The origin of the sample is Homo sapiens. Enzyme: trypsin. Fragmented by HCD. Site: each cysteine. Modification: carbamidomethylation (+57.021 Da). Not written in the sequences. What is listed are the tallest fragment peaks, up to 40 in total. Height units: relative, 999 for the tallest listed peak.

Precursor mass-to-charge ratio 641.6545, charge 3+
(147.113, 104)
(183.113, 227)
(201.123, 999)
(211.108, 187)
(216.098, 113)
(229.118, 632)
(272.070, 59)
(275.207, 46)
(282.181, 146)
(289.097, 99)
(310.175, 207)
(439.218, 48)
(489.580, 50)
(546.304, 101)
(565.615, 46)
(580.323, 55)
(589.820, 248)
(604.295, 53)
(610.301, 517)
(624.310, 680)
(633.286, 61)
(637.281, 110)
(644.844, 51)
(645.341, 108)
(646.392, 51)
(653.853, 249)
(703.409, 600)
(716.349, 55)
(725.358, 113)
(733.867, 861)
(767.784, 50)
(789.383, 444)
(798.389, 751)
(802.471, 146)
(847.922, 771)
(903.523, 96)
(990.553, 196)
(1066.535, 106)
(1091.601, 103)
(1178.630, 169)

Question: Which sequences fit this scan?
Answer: EVVECQSTSTVGGQSVKK
Conf.: 0.99
Alternatives: none found

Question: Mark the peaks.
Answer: 147.113 = y1, 201.123 = a2, 211.108 = b2-H2O, 216.098 = internal QS, 229.118 = b2, 275.207 = y2, 289.097 = internal CQ, 310.175 = b3-H2O, 439.218 = b4-H2O, 546.304 = y11++, 565.615 = y16+++, 589.820 = y12++, 644.844 = y13-H2O++, 645.341 = y13-NH3++, 646.392 = y6, 653.853 = y13++, 703.409 = y7, 725.358 = y14-NH3++, 733.867 = y14++, 789.383 = y15-H2O++, 798.389 = y15++, 802.471 = y8, 847.922 = y16++, 903.523 = y9, 990.553 = y10, 1091.601 = y11, 1178.630 = y12